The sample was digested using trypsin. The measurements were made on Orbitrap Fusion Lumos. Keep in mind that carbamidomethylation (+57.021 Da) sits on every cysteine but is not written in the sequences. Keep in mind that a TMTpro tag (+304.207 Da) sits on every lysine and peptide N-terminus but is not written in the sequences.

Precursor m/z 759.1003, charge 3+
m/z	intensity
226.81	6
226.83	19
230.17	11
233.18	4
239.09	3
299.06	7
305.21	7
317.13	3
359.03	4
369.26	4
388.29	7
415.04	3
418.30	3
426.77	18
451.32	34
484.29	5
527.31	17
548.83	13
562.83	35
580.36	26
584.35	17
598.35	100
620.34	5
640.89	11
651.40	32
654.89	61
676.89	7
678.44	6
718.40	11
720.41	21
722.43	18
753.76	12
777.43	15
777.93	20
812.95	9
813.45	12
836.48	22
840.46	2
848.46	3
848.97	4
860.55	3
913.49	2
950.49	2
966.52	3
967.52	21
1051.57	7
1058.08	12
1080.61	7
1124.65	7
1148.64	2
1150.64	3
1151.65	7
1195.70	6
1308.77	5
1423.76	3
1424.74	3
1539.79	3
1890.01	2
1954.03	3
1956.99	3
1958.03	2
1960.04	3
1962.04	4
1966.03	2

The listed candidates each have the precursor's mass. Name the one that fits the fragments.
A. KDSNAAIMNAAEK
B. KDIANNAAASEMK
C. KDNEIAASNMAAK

The answer is A. Count the b and y ions that match: 22 for A, 4 for B and 4 for C.

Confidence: 99%
What each peak is: y1 451.32, y2 580.36, y3 651.40, y4 722.43, y5 836.48, y6 967.52, y7 1080.61, y8 1151.65, y11 1423.76, b1++ 369.26, b2++ 426.77, b4++ 527.31, b5 1124.65, b5++ 562.83, b6 1195.70, b6++ 598.35, b7 1308.77, b7++ 654.89, b8++ 720.41, b9++ 777.43, b10++ 812.95, b11++ 848.46, y6-NH3 950.49, MNA internal 317.13, tag ion 305.21, b9++ M+1 777.93, b10++ M+1 813.45, b11++ M+1 848.97